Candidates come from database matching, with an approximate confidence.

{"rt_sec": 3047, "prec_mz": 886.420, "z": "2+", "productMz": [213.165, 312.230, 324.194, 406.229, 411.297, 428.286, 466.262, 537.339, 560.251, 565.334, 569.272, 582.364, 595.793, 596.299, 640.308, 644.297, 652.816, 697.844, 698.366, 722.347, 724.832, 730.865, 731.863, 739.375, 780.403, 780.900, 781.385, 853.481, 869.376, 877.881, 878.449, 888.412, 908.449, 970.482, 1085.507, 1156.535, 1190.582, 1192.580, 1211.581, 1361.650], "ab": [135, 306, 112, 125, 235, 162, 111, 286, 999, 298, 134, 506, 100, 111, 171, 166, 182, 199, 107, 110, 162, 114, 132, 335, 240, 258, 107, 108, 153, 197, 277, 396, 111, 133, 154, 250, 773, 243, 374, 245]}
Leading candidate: [Gln->pyro-Glu]-QLVYEADGC[Propionamide]SPHGTLK (confidence 90%)
Formula: C77H118N20O26S
Calculated monoisotopic mass: 1770.8247 Da
Intensity explained: 9%
Protein match: IQ motif and SEC7 domain-containing protein 2 (IQSEC2, Q5JU85)
Position in protein: 618-633
Organism: Homo sapiens
Precursor neutral mass: 1770.825 Da
Interpreted peaks: b3+ (324.19) | y13++ (724.83) | y9+ (970.48) | y10+ (1085.51) | y11+ (1156.54)
Likely co-fragmented peptide: VIVVGNPANTNC[Propionamide]LTASK (2+), giving b3+ (312.23) | y4+ (406.23) | b4+ (411.30) | b6+ (582.36) | y8+ (908.45) | y11+ (1190.58) | y13+ (1361.65)

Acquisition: Taxonomy: Homo sapiens. Sample details: material: cerebral cortex; clinical group: chronic traumatic encephalopathy; extract: sarkosyl-insoluble fraction. Digestion enzyme: trypsin. Recorded on timsTOF Pro.